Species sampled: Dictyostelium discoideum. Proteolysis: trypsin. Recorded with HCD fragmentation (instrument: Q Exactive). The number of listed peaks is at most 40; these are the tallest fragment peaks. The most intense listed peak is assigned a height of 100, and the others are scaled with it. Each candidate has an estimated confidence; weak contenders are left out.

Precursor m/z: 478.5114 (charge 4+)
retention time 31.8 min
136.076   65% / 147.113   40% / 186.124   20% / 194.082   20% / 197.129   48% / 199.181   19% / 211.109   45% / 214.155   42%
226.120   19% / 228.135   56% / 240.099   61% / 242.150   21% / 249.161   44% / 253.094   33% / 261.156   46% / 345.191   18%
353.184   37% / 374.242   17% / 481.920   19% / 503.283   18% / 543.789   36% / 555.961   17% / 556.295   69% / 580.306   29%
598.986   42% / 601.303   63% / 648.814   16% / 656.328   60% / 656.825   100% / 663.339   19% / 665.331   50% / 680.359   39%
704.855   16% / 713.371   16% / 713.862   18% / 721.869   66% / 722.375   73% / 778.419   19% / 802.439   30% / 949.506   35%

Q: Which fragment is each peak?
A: 147.113 -> y1 +K | 261.156 -> y2 +N | 374.242 -> y3 +L | 503.283 -> y4 +E | 802.439 -> y7 +NGK | 949.506 -> y8 +F | 543.789 -> y9 2+ +H | 601.303 -> y10 2+ +D | 665.331 -> y11 2+ +Q | 721.869 -> y12 2+ +L | 778.419 -> y13 2+ +L | 228.135 -> b2 +VQ | 656.328 -> y11-H2O 2+ | 656.825 -> y11-NH3 2+ | 211.109 -> b2-NH3 | 186.124 -> internal-GK | 214.155 -> internal-QL-CO | 242.150 -> internal-QL | 253.094 -> internal-DH | 722.375 -> y12 2+ 13C

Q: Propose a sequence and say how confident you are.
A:
* VQQLLQDHFNGKELNK	0.99

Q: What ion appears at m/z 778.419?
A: The ion y13 2+ accounts for m/z 778.419: the last 13 residues (LLQDHFNGKELNK), charge 2+.

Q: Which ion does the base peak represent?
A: m/z 656.825 corresponds to y11-NH3 2+, i.e. the last 11 residues (QDHFNGKELNK), charge 2+ after loss of ammonia.

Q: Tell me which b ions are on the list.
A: b2.